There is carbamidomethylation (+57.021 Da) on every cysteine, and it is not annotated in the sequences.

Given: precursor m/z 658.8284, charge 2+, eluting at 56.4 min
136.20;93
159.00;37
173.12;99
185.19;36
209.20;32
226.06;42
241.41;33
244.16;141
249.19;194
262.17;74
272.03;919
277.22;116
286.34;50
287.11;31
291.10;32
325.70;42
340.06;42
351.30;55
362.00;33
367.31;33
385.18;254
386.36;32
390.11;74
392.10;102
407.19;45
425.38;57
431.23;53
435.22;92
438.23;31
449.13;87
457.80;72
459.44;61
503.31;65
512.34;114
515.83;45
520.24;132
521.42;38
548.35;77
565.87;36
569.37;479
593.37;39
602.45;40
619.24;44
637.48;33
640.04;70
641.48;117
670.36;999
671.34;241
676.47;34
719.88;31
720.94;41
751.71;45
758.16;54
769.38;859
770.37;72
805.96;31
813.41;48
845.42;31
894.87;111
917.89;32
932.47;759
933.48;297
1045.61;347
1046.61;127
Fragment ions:
| m/z | ion |
|---|---|
| 262.17 | y2 +SR |
| 425.38 | y3 +Y |
| 512.34 | y4 +S |
| 569.37 | y5 +G |
| 670.36 | y6 +T |
| 769.38 | y7 +V |
| 932.47 | y8 +Y |
| 1045.61 | y9 +L |
| 173.12 | b2 +DG |
| 272.03 | b3 +V |
| 385.18 | b4 +L |
| 548.35 | b5 +Y |
| 407.19 | y3-H2O |
| 367.31 | b4-H2O |
| 520.24 | a5 |
| 244.16 | a3 or y2-H2O |
| 136.20 | Imm-Y |
| 386.36 | b4 isotope |
| 671.34 | y6 isotope |
| 770.37 | y7 isotope |
| 933.48 | y8 isotope |
| 1046.61 | y9 isotope |
Interpretation: DGVLYVTGSYSR
Confidence: 99%
PTMs: none
Neutral mass: 1315.642 Da

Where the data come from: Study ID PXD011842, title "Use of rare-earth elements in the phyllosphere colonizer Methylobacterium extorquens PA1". The sample comes from Methylorubrum extorquens PA1. Sample conditions: strain: PA1; material: bacterial cells; setting: in planta (Arabidopsis thaliana phyllosphere). Digestion enzyme: trypsin. Measured on Orbitrap Fusion (HCD). MS2 resolution: low (0.5 m/z tolerance).